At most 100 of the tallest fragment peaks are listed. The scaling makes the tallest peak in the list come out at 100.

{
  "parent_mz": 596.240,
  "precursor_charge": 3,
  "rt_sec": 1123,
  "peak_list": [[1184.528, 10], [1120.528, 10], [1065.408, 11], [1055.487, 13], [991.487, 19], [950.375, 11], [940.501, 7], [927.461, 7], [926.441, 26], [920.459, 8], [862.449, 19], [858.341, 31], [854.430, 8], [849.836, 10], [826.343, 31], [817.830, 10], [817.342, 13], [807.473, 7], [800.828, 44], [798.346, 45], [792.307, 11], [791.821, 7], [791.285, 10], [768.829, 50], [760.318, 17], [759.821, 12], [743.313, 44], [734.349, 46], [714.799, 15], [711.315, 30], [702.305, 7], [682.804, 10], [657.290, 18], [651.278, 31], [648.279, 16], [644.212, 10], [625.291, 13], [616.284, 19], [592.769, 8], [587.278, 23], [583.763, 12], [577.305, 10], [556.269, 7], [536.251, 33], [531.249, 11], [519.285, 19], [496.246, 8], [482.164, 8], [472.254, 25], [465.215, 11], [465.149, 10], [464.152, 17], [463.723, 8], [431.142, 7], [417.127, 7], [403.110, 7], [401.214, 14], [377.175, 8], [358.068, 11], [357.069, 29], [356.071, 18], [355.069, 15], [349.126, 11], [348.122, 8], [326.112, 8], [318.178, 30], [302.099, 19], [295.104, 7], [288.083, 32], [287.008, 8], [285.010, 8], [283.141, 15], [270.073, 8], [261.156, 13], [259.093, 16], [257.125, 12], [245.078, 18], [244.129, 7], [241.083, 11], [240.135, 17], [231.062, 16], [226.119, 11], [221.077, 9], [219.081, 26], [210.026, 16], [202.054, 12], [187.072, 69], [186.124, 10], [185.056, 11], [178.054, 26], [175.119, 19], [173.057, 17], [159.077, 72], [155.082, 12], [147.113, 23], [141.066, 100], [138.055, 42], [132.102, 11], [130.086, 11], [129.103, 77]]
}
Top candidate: ADDGDEEEKFDAM[Oxidation]GNK 0.99
Elemental formula: C71H107N19O33S
Theoretical neutral mass: 1785.6999 Da
Protein match: Elongation factor 3 (FUG_LOCUS416569, A0A2H3GMK4)
Annotation: 129.10 (y1-H2O); 130.09 (y1-NH3); 147.11 (y1); 159.08 (a2); 187.07 (b2); 244.13 (y2-NH3); 261.16 (y2); 288.08 (DDG internal); 302.10 (b3); 318.18 (y3); 401.21 (y4-CH4SO); 403.11 (DDGD internal); 417.13 (DGDE internal); 431.14 (GDEE internal); 463.72 (y8²⁺); 465.22 (y4); 472.25 (y5-CH4SO); 536.25 (y5); 583.76 (y10-H2O²⁺); 587.28 (y6-CH4SO); 592.77 (y10²⁺); 625.29 (y11-CH4SO²⁺); 648.28 (y11-H2O²⁺); 651.28 (y6); 657.29 (y11²⁺); 682.80 (y12-CH4SO²⁺); 711.32 (y13-CH4SO²⁺); 714.80 (y12²⁺); 734.35 (y7-CH4SO); 743.31 (y13²⁺); 768.83 (y14-CH4SO²⁺); 791.82 (y14-H2O²⁺); 792.31 (y14-NH3²⁺); 798.35 (y7); 800.83 (y14²⁺); 826.34 (y15-CH4SO²⁺); 858.34 (y15²⁺); 862.45 (y8-CH4SO); 926.44 (y8); 991.49 (y9-CH4SO); 1055.49 (y9); 1120.53 (y10-CH4SO); 1184.53 (y10)

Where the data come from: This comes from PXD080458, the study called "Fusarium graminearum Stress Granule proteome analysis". The sample was taken from Fusarium graminearum. Recorded for this sample: extract: stress granule-enriched fraction. Digested with trypsin. The experiment used Q Exactive as its mass spectrometer.